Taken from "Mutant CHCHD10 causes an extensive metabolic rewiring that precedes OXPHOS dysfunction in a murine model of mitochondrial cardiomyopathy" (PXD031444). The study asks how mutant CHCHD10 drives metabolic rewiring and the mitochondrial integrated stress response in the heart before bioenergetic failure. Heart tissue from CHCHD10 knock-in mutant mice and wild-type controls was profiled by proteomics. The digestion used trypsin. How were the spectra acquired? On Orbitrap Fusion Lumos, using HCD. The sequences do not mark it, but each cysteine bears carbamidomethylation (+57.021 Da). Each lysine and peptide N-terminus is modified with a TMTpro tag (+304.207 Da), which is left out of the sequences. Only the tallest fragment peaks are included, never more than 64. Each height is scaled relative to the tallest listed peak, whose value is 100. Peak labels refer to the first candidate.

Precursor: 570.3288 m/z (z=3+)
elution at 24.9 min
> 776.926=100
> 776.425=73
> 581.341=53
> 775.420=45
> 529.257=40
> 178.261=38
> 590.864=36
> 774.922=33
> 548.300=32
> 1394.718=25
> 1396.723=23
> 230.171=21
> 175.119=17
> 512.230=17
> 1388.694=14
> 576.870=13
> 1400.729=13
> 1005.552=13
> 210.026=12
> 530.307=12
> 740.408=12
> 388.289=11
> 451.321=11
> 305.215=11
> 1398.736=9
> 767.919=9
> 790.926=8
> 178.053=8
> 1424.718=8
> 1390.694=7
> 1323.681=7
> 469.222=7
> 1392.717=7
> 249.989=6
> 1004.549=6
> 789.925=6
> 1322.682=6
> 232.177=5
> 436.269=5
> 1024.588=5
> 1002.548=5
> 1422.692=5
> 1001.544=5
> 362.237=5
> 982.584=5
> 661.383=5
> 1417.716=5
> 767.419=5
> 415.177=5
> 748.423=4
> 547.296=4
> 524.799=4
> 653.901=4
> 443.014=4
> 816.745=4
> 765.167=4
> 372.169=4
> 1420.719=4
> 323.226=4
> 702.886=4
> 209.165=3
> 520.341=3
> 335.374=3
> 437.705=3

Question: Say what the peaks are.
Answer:
175.119 y1+
529.257 y4+
524.799 y6++
581.341 y7++
362.237 b1+
548.300 b3+
661.383 b4+
748.423 b5+
590.864 b6++
415.177 y3-NH3+
512.230 y4-NH3+
305.215 whole tag

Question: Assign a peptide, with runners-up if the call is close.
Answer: GADLSKPPCR (99%)

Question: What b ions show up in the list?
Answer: b1, b3, b4, b5 and b6.

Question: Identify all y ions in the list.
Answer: y1, y4, y6 and y7.

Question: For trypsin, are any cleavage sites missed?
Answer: Count: 0.

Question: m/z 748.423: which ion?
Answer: At m/z 748.423: b5+, corresponding to the first 5 residues (GADLS), charge 1+.